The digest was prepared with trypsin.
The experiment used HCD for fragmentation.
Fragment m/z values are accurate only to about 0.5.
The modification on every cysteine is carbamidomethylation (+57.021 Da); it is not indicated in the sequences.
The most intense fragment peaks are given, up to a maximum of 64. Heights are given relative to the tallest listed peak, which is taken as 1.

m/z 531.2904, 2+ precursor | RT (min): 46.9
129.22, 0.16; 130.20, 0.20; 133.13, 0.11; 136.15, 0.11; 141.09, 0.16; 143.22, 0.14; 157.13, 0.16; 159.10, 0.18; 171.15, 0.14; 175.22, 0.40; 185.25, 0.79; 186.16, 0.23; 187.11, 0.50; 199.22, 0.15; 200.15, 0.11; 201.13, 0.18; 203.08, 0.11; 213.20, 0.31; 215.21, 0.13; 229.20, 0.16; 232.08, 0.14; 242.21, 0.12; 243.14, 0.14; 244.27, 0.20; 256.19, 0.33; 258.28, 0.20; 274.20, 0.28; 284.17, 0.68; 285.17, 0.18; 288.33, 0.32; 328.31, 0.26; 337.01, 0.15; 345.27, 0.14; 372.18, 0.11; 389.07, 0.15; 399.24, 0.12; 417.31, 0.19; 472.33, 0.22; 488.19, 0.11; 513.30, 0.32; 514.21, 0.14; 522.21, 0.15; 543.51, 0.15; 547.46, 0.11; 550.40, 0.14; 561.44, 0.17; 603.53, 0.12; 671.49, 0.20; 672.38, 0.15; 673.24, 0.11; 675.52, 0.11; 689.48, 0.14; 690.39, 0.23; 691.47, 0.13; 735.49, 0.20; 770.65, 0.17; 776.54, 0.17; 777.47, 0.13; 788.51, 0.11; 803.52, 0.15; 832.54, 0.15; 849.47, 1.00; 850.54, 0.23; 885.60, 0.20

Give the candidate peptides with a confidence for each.
1. LVNGQFEVR	confident

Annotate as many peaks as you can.
| m/z | ion |
|---|---|
| 157.13 | y1-18 |
| 175.22 | y1 |
| 185.25 | a2 |
| 213.20 | b2 |
| 256.19 | y2-18 |
| 274.20 | y2 |
| 550.40 | y4 |
| 735.49 | y6 |
| 788.51 | b7 |
| 849.47 | y7 |
| 850.54 | y7+i |

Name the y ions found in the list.
y1, y2, y4, y6 and y7.

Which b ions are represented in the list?
b2 and b7.

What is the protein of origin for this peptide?
S-layer-like array-related protein (DR_0383, Q9RXD2), residues 269 to 277.

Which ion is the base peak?
The peak at m/z 849.47 comes from y7, that is, the last 7 residues (NGQFEVR), charge 1+.